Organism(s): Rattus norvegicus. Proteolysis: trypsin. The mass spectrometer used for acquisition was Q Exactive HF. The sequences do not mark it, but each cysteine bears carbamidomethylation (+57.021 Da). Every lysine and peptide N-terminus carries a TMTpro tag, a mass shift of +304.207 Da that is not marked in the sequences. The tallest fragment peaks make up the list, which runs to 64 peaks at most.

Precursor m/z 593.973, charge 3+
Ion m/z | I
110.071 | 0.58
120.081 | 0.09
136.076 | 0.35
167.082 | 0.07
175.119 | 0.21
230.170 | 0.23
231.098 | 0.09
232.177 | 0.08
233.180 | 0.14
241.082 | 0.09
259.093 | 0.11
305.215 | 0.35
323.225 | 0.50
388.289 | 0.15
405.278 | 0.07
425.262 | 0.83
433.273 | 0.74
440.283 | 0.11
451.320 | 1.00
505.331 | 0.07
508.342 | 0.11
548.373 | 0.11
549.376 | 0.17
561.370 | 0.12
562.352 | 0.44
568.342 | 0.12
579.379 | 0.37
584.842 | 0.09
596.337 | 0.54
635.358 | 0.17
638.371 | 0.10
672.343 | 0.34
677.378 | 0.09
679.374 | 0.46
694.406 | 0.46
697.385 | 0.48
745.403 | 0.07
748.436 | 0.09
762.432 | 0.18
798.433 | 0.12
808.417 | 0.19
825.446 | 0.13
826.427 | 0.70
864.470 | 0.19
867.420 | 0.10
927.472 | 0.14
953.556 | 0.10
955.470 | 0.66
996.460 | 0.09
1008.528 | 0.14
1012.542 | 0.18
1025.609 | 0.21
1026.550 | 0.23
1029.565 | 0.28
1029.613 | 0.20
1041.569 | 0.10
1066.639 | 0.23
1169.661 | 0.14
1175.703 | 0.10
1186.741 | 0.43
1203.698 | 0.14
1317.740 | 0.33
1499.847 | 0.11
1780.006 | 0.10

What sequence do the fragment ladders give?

Since the precursor at m/z 593.973 has charge 3+, its neutral mass is 1778.897 Da.

y series, C-terminal residue first, counted from water plus a proton (19.018):
y1 451.320: +432.302 = K(+304.21)
y2 579.379: +128.059 = Q
y3 694.406: +115.027 = D
y4 825.446: +131.040 = M
Interval from the last y ion to the full peptide (MH+): 954.46 = an unread stretch

The b-ion series, read from the N-terminus, with a start of 1.007 (one proton):
b1 433.273: +432.266 = Q with the terminal +304.21
b2 596.337: +163.064 = Y
b3 697.385: +101.048 = T
b4 826.427: +129.042 = E
b5 955.470: +129.043 = E

It matches QYTEEMDQK, which is 1778.901 Da by calculation.

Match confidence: high, 99%
Ions assigned: imm(Y) = 136.076, int TE = 231.098, int EE-H2O = 241.082, int EE = 259.093, intact tag = 305.215, a1 = 405.278, b1 = 433.273, y1 = 451.320, y2-H2O = 561.370, y2-NH3 = 562.352, a2 = 568.342, y2 = 579.379, b2 = 596.337, y3-NH3 = 677.378, b3-H2O = 679.374, y3 = 694.406, b3 = 697.385, a4 = 798.433, b4-H2O = 808.417, y4 = 825.446, b4 = 826.427, a5 = 927.472, b5 = 955.470